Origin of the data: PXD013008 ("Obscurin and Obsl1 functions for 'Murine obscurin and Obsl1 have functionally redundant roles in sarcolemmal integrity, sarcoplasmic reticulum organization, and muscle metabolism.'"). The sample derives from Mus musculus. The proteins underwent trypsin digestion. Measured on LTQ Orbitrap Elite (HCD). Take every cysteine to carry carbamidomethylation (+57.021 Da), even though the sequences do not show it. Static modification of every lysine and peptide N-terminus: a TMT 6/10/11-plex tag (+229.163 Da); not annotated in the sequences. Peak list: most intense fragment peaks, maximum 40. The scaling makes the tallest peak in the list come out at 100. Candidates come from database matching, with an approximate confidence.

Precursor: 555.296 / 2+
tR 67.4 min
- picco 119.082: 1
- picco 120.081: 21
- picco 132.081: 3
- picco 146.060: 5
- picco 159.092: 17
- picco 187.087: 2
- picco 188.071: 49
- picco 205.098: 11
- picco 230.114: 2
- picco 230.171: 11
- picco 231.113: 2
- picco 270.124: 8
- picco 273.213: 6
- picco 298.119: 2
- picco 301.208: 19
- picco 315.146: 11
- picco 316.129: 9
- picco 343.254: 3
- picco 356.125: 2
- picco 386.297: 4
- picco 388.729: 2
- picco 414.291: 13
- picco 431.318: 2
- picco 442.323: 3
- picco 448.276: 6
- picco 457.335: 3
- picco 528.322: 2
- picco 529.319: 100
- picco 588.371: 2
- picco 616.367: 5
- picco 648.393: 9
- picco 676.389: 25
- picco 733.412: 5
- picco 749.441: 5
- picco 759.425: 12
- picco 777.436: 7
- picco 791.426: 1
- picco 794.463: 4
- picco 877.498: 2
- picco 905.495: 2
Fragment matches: y1 +W = 205.10 | b1 +A = 301.21 | b2 +L = 414.29 | b3 +D = 529.32 | b4 +F = 676.39 | b5 +T = 777.44 | b6 +Q = 905.50 | y1-H2O = 187.09 | y2-H2O = 315.15 | y2-NH3 = 316.13 | b5-H2O = 759.43 | a1 = 273.21 | a2 = 386.30 | a4 = 648.39 | a5 = 749.44 | a6 = 877.50 | int TQ = 230.11 | immonium F = 120.08 | immonium W = 159.09 | intact tag = 230.17
Top hit: ALDFTQW
Reliability: high
Modifications: only the fixed ones
Calculated monoisotopic mass: 1108.5756 Da
Cleavages seen: 6 of 6
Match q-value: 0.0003
From protein: Sarcoplasmic/endoplasmic reticulum calcium ATPase 1 (Atp2a1, Q8R429)
Residues: 961-967
Protein's organism: Mus musculus
Precursor neutral mass: 1108.577 Da
Termini: one end was not made by the enzyme